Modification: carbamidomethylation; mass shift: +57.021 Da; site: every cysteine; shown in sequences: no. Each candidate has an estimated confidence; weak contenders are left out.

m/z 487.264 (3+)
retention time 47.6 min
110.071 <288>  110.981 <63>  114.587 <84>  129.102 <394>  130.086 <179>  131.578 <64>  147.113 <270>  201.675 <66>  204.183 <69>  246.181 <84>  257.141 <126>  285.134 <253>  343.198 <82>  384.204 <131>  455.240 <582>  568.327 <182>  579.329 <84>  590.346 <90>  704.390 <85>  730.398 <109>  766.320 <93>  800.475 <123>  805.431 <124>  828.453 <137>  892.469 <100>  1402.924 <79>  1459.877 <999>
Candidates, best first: {"HFVALSTNTDKVK": "90%"}
Chemical formula: C65H106N18O20; Intensity explained: 64%; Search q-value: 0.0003; Organism: Rattus norvegicus; Neutral mass: 1458.770 Da; Order taken from the database: H1-F2, T9-K11
Peak labels: 110.071 immonium H, 129.102 y1-H2O, 130.086 y1-NH3, 147.113 y1, 246.181 y2, 257.141 a2, 285.134 b2, 343.198 DKV internal, 384.204 b3, 455.240 b4, 568.327 b5, 579.329 y11-H2O^2, 590.346 y5, 704.390 y6, 730.398 prec^2, 805.431 y7, 892.469 y8

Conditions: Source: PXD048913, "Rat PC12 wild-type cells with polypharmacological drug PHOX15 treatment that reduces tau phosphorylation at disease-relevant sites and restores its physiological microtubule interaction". Sample: Rattus norvegicus. Enzyme: trypsin. Tandem mass spectra were obtained on Q Exactive.